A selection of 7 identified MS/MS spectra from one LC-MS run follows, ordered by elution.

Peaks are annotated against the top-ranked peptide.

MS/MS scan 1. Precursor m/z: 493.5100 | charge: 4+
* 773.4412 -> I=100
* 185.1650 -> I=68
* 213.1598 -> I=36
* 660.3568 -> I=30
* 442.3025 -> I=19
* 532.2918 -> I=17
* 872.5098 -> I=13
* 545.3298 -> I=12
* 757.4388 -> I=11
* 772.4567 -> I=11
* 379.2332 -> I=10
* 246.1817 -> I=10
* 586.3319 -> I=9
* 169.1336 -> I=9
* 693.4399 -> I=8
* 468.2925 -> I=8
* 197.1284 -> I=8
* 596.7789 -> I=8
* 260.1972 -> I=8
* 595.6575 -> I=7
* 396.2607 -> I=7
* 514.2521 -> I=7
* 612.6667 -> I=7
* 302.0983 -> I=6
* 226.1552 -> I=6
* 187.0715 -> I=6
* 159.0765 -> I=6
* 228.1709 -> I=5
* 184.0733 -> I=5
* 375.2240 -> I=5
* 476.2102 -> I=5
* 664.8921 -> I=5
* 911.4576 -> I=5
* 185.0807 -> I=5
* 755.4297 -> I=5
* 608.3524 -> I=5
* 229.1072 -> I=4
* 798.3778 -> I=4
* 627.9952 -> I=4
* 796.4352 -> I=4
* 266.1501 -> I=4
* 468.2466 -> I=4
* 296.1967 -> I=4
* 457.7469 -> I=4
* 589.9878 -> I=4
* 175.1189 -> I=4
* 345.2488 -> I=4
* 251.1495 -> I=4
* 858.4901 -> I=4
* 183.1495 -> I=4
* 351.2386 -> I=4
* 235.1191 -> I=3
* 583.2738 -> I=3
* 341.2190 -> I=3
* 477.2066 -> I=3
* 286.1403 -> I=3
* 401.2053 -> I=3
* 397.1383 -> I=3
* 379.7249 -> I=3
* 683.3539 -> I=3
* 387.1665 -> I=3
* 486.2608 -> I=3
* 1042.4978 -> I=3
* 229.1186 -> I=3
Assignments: 159.0765 a2+ | 175.1189 y1+ | 187.0715 b2+ | 302.0983 b3+ | 468.2925 y4-CH4SO+ | 486.2608 y8-H2O++ | 532.2918 y4+ | 595.6575 y15+++ | 608.3524 y10++ | 664.8921 y11++ | 693.4399 y6-CH4SO+ | 757.4388 y6+ | 858.4901 y7+
Leading candidate: ADDGFHLLLMTPKPM[Oxidation]IR (prob. 0.90)
Chemical formula: C88H143N23O24S2
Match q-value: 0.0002
Protein's organism: Homo sapiens
Residues the ladder does not order: A1-D2, G4-H6, L8-M10, P12-K13, P14-I16

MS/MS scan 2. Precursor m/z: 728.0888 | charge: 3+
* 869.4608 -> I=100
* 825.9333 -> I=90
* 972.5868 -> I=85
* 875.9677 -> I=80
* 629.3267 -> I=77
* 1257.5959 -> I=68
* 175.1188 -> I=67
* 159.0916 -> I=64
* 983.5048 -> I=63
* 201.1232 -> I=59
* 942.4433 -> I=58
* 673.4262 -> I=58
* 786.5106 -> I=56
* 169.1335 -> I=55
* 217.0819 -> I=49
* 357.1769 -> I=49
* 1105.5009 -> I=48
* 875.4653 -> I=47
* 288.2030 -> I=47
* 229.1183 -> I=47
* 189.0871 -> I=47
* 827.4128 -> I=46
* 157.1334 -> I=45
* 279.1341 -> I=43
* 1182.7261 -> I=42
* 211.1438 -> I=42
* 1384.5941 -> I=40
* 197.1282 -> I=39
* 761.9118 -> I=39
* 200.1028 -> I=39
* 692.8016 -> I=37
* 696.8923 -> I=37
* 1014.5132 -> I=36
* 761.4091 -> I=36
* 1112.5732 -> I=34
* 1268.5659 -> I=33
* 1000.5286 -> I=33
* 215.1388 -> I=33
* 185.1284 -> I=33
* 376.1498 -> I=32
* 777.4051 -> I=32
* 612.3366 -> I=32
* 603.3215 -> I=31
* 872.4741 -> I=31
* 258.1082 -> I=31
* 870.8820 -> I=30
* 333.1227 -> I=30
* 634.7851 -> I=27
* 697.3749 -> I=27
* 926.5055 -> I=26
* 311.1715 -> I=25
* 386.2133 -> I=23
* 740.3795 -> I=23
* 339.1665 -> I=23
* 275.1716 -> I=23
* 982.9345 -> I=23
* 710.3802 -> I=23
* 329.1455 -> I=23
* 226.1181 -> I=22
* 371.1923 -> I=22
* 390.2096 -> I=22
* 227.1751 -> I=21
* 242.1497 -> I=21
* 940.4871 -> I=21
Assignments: 159.0916 imm. W | 197.1282 b2-H2O+ | 215.1388 b2+ | 275.1716 y2+ | 673.4262 y6+ | 786.5106 y7+ | 872.4741 b8+ | 972.5868 y8+ | 983.5048 b9-NH3+ | 1000.5286 b9+ | 1182.7261 y10+
Leading candidate: LTEKVETAQPLWITLALQK (prob. 0.90)
Chemical formula: C101H168N24O29
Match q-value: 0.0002
Protein's organism: Homo sapiens
Residues the ladder does not order: L1-T2, E3-A8, P10-L11, T14-L17, Q18-K19
Probably co-isolated: VEQIAAIAQELNELDYYDSHNVNTR [z=4] - 175.1188 y1+ | 229.1183 b2+ | 357.1769 b3+ | 390.2096 y3+ | 603.3215 y5+ | 612.3366 b6+ | 740.3795 y6+ | 827.4128 y7+ | 942.4433 y8+ | 1105.5009 y9+ | 1268.5659 y10+

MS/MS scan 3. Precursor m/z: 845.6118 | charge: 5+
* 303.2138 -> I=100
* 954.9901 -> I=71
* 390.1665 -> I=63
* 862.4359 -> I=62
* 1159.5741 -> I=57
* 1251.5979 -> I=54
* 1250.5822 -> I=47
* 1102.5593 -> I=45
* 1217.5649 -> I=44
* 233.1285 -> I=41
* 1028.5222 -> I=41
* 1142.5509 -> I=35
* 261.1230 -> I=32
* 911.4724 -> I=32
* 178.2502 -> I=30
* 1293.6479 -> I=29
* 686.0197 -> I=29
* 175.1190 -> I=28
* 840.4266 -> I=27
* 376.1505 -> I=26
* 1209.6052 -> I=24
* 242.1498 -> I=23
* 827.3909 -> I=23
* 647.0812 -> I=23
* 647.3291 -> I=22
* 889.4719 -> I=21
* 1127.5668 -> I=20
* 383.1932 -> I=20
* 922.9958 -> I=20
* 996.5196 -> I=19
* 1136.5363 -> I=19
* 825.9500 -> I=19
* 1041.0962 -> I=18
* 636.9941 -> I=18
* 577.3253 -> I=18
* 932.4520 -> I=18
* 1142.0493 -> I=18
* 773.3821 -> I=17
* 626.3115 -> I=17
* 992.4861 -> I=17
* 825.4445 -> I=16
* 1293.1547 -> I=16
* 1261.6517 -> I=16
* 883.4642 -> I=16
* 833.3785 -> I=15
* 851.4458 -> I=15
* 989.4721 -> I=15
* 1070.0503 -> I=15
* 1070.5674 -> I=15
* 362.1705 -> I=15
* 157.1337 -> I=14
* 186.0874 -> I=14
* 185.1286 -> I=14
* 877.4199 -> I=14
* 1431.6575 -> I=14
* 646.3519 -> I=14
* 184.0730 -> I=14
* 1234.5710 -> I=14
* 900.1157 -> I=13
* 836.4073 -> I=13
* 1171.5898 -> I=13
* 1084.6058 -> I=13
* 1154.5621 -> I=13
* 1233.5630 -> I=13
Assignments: 175.1190 y1+ | 186.0874 internal-GQ | 233.1285 internal-PY-CO | 242.1498 b2+ | 261.1230 internal-PY | 303.2138 y2+ | 362.1705 internal-VDF | 383.1932 internal-PAVD | 390.1665 internal-PYE | 577.3253 y10++ | 636.9941 y17+++ | 686.0197 y18+++ | 773.3821 y20+++ | 825.4445 y14++ | 825.9500 y14++ iso1 | 833.3785 b8+ | 862.4359 y23+++ | 911.4724 y16++ | 922.9958 y17-CH4SO++ | 932.4520 b9+ | 954.9901 y17++ | 989.4721 b10+ | 996.5196 y18-CH4SO++ | 1028.5222 y18++ | 1127.5668 y20-CH4SO++ | 1136.5363 b11+ | 1159.5741 y20++ | 1233.5630 b12-NH3+ | 1234.5710 b12-NH3+ iso1 | 1250.5822 b12+ | 1293.1547 y23++ | 1293.6479 y23++ iso1
Leading candidate: LQSGQFGDVGFNPYEPAVDFFSGDVM[Oxidation]IHPVTNRPADKR (prob. 0.90)
Chemical formula: C189H279N51O58S
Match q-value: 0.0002
Protein's organism: Homo sapiens
Residues the ladder does not order: L1-Q2, S3-D8, P13-E15, P16-V18, D19-F20, G23-D24, V25-H28, P29-D36

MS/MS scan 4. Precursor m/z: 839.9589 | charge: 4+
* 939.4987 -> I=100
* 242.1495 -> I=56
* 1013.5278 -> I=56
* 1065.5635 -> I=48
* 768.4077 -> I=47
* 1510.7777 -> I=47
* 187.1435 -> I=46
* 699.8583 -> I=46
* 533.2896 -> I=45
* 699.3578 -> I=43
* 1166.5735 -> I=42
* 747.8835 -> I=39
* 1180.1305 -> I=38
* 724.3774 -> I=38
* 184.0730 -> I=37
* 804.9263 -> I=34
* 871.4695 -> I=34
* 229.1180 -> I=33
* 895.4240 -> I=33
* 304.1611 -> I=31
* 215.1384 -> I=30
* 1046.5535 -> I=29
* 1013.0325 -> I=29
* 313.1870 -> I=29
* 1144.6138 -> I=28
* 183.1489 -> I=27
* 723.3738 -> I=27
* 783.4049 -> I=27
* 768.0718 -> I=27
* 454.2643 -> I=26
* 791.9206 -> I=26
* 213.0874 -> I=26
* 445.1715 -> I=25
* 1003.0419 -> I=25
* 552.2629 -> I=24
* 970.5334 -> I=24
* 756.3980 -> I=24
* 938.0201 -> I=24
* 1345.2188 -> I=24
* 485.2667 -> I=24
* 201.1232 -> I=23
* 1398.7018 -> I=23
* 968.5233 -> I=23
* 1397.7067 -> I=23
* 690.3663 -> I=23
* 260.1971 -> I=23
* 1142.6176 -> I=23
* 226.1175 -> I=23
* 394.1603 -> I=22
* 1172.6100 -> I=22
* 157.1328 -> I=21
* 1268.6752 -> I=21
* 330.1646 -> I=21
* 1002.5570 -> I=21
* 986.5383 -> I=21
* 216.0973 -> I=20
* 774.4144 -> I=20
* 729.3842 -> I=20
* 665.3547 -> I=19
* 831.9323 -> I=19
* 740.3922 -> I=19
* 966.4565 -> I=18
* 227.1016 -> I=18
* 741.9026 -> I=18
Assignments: 242.1495 b2+ | 313.1870 b3+ | 330.1646 internal-TEV | 454.2643 internal-KPDL | 533.2896 y10++ | 756.3980 y7-H2O+ | 774.4144 y7+ | 871.4695 y8+ | 938.0201 y18++ | 968.5233 y9+ | 1002.5570 y19++ | 1065.5635 y10+ | 1144.6138 y22++ | 1180.1305 y23++
Leading candidate: LQAAATLTEVANGIESLGVKPDLPPPPSKAPM[Oxidation]K (prob. 0.90)
Chemical formula: C149H250N38O47S
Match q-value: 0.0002
Protein's organism: Homo sapiens
Residues the ladder does not order: L1-Q2, A4-V10, N12-I14, S16-L23, P27-K33

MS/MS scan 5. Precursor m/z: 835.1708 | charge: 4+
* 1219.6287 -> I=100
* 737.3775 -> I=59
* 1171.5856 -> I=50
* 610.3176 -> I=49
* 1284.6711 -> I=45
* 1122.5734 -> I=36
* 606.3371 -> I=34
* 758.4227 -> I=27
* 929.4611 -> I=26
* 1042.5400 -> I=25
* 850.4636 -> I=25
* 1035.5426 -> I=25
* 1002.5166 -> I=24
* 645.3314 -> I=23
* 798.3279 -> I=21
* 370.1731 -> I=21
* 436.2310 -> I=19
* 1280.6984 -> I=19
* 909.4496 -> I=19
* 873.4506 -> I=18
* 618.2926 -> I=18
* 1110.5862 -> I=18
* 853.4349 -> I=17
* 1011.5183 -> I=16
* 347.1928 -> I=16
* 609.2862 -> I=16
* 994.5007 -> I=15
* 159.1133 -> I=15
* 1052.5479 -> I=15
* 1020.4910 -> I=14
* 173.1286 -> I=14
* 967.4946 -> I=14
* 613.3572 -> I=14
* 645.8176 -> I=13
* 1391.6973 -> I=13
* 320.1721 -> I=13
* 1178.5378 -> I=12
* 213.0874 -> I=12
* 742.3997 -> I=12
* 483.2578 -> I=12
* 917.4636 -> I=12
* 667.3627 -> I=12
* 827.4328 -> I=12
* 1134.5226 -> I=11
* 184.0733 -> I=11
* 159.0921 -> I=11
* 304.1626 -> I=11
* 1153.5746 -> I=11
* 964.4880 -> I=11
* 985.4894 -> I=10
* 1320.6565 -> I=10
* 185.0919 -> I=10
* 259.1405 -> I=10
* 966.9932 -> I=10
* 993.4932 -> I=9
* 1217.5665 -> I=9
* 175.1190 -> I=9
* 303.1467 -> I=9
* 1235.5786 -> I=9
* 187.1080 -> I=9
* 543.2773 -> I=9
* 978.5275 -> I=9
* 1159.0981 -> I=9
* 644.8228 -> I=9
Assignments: 303.1467 b2-NH3+ | 320.1721 b2+ | 347.1928 y3+ | 609.2862 b10-H2O++ | 618.2926 b10++ | 645.3314 b5+ | 758.4227 b6+ | 827.4328 y7+ | 853.4349 y15++ | 873.4506 b7+ | 917.4636 y16++ | 964.4880 y8+ | 966.9932 y17++ | 967.4946 y17++ iso1 | 1002.5166 y18++ | 1020.4910 b8+ | 1134.5226 b9+ | 1217.5665 b10-H2O+ | 1235.5786 b10+ | 1320.6565 y11+ | 1391.6973 y12+
Leading candidate: YRPDLIDM[Oxidation]NTVAVQSNLANLEHAFYVAEK (prob. 0.99)
Chemical formula: C148H229N39O47S
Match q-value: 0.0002
Protein's organism: Homo sapiens
Residues the ladder does not order: Y1-R2, P3-L5, S15-L17, N19-E21, A23-V26, A27-K29
Probably co-isolated: SVDQLEKEIELPSGQLMGLFNR [z=3] - 175.1190 y1+ | 187.1080 b2+ | 436.2310 y3+ | 543.2773 b5+ | 606.3371 y5+ | 737.3775 y6+ | 850.4636 y7+ | 929.4611 b8+ | 978.5275 y8+ | 1035.5426 y9+ | 1042.5400 b9+ | 1122.5734 y10+ | 1171.5856 b10+ | 1219.6287 y11+ | 1284.6711 b11+

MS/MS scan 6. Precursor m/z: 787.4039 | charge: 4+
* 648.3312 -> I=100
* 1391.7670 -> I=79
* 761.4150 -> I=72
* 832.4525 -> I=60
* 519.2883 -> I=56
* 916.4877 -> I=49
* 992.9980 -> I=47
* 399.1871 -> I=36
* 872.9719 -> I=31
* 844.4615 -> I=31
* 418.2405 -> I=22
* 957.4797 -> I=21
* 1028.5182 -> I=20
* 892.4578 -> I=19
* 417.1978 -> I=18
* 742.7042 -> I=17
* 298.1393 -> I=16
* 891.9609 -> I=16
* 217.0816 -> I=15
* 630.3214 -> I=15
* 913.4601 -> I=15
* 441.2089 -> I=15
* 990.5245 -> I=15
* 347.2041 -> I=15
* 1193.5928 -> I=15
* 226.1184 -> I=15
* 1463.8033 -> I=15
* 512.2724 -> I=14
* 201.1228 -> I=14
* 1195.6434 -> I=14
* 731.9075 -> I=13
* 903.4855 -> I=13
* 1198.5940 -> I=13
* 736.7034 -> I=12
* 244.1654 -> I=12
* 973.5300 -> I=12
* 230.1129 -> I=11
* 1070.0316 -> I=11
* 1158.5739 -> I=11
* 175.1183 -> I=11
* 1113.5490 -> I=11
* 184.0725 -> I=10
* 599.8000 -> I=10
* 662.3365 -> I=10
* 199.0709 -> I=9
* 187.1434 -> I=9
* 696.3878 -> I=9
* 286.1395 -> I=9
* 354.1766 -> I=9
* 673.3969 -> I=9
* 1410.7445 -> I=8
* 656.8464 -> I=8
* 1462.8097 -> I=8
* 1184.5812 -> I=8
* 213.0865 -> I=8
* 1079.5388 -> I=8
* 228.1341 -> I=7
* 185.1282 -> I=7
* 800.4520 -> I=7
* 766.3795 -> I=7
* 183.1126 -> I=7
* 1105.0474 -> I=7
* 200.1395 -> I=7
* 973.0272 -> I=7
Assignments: 175.1183 y1+ | 185.1282 internal-AI | 230.1129 internal-SAA | 286.1395 b3+ | 347.2041 y3+ | 418.2405 y4+ | 519.2883 y5+ | 599.8000 b11++ | 630.3214 y6-H2O+ | 648.3312 y6+ | 662.3365 b18+++ | 761.4150 y7+ | 832.4525 y8+ | 891.9609 b16++ | 892.4578 b16++ iso1 | 903.4855 y9+ | 913.4601 b8+ | 957.4797 b17++ | 990.5245 y10+ | 992.9980 b18++ | 1028.5182 b19++ | 1070.0316 b20-H2O++ | 1113.5490 b21-H2O++ | 1184.5812 b23-H2O++ | 1193.5928 b23++ | 1198.5940 b11+ | 1410.7445 b13+
Leading candidate: GLDIKQEELGDLVDKEMAATSAAIETATAR (prob. 0.99)
Chemical formula: C132H224N36O50S
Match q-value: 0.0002
Protein's organism: Homo sapiens
Residues the ladder does not order: G1-D3, I4-E8, L9-D11, L12-V13, D14-E16, T28-A29

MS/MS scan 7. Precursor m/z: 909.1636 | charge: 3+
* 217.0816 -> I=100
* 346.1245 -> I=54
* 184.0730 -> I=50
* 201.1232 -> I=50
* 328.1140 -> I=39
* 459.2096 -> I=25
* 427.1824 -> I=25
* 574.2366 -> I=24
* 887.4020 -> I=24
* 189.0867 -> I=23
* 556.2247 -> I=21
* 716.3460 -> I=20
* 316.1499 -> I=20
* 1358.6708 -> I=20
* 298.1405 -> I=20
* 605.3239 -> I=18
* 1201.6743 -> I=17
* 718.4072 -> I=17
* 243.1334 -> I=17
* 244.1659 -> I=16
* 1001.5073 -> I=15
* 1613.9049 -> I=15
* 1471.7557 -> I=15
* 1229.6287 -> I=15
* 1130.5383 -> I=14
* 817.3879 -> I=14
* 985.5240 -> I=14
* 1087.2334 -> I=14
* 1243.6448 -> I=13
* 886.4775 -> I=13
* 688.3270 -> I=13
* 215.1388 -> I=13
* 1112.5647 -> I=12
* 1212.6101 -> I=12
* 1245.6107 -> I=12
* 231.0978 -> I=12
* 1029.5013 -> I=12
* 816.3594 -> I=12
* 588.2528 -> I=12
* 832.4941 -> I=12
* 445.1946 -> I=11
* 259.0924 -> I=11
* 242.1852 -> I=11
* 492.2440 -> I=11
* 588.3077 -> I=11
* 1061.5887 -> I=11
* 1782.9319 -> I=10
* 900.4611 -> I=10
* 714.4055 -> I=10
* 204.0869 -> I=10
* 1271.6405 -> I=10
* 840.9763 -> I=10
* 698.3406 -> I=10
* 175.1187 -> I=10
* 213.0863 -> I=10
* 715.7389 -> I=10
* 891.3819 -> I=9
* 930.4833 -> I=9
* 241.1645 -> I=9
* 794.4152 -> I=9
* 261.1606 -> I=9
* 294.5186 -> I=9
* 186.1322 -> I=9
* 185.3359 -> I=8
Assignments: 175.1187 y1+ | 492.2440 y4+ | 588.3077 b5+ | 605.3239 y5+ | 718.4072 y6+ | 1112.5647 b10+ | 1201.6743 y11+ | 1613.9049 y15+
Leading candidate: LVM[Oxidation]VEPVEAQPTTLADAIILLTESR (prob. 0.90)
Chemical formula: C120H205N29O40S
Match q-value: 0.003
Protein's organism: Homo sapiens
Residues the ladder does not order: L1-E5, P6-Q10, P11-L14, A15-I19, T22-S24

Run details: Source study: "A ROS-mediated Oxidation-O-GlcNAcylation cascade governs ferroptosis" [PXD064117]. Taxon: Homo sapiens. The study examines how ferroptosis-induced reactive oxygen species oxidise and activate O-GlcNAc transferase (OGT), which O-GlcNAcylates FOXK2 to drive SLC7A11 transcription and ferroptosis resistance in hepatocellular carcinoma. Immunoprecipitated FOXK2 and gel-purified OGT were digested and analysed by LC-MS/MS to map O-GlcNAcylation and oxidation sites. FOXK2 immunoprecipitates digested by S-Trap with trypsin/LysC; OGT gel bands in-gel trypsin digested, C8 ZipTip cleanup. nanoAcquity UPLC C18 nanoLC on Orbitrap Fusion Lumos; HCD-product-dependent EThcD for FOXK2, HCD for OGT. Sample details: material: gel band of OGT protein; extract: SDS-PAGE in-gel trypsin digest. The peptides result from digestion with trypsin. Tandem mass spectra were obtained on Orbitrap Fusion Lumos by means of HCD fragmentation.